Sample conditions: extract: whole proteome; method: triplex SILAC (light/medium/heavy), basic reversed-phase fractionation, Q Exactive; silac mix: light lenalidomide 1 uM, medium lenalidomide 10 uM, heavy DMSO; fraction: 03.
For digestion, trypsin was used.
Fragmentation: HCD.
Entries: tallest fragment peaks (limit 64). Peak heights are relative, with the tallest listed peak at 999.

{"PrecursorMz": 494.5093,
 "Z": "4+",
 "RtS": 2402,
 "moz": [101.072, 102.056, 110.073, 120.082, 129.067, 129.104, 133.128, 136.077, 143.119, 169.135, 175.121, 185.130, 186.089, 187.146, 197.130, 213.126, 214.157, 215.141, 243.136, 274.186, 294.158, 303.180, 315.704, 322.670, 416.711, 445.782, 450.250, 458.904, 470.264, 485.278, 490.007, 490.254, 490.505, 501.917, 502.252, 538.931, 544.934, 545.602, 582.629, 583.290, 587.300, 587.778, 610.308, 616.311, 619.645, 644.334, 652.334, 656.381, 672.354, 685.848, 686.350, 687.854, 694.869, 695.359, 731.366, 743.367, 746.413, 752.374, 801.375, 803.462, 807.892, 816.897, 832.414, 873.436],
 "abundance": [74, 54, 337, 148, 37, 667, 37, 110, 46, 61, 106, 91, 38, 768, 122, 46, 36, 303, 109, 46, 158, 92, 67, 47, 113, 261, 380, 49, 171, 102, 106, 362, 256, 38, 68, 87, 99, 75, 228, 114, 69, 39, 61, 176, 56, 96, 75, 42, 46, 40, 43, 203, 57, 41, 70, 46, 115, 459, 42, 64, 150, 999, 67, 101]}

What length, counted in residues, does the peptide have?
The peptide is 17 residues long.

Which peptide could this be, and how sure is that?
KTLEEAIRSDTSGHFQR
ID confidence: firm, 99%

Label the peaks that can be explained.
Q immonium at 101.07, E immonium at 102.06, H immonium at 110.07, F immonium at 120.08, y1 at 175.12, int(AI) at 185.13, int(TL-28) at 187.15, int(TL-18) at 197.13, b2-17 at 213.13, int(TL) at 215.14, int(LE) at 243.14, y4^2 at 294.16, y2 at 303.18, y5^2 at 322.67, y7^2 at 416.71, y3 at 450.25, y12^3 at 458.90, prec-18^4 at 490.01, prec-17^4 at 490.25, prec-17^4 M+1 at 490.51, y13^3 at 501.92, y13^3 M+1 at 502.25, y14^3 at 544.93, y15^3 at 582.63, y16^3 at 616.31, y5 at 644.33, y11^2 at 652.33, b13-17^2 at 686.35, y12^2 at 687.85, y6 at 731.37, y13-18^2 at 743.37, y13^2 at 752.37, y14-18^2 at 807.89, y14^2 at 816.90, y7 at 832.41, y15^2 at 873.44

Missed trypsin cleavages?
2, located after K1 and R8.

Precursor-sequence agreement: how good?
Theoretical m/z = 494.5053, thus error = +8.2 ppm.

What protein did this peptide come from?
Annexin A11 (ANXA11, P50995), residues 320 to 336.